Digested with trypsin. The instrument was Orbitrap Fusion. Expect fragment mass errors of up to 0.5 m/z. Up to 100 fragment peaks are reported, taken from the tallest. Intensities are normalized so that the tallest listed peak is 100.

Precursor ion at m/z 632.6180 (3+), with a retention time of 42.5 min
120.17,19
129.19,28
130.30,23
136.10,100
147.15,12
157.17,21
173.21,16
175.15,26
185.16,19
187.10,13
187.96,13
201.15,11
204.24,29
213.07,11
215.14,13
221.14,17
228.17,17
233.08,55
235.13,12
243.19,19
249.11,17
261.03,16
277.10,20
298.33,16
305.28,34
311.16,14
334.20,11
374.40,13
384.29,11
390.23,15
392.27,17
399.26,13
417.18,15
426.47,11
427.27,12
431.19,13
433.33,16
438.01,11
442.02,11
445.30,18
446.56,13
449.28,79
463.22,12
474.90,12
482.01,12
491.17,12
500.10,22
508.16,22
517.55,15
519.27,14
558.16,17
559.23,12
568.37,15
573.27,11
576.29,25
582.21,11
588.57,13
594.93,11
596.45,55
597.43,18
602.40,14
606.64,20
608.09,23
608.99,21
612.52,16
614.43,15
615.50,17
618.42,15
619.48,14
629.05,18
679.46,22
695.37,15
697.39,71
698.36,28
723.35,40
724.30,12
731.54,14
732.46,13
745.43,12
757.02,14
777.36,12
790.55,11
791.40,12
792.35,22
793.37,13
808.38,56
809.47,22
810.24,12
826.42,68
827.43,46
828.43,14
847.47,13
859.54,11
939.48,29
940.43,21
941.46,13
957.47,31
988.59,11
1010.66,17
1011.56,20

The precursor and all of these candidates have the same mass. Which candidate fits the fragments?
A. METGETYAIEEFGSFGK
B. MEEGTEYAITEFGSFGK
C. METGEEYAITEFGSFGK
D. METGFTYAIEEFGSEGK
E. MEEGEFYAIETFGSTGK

Best fit: E

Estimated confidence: secure
Ion assignments: 136.10: Y immonium, 449.28: y(5), 697.39: y(7), 826.42: y(8), 596.45: y(6), 233.08: a(2), 827.43: y(8) iso1, 723.35: b(6), 305.28: y(3), 957.47: b(8), 939.48: y(9) or b(8)-H2O, 204.24: y(2), 129.19: y(1)-H2O, 698.36: y(7) iso1, 576.29: b(5), 679.46: y(7)-H2O, 120.17: F immonium, 243.19: b(2)-H2O, 597.43: y(6) iso1, 1010.66: y(10), 392.27: y(4), 390.23: b(3), 147.15: y(1), 724.30: b(6) iso1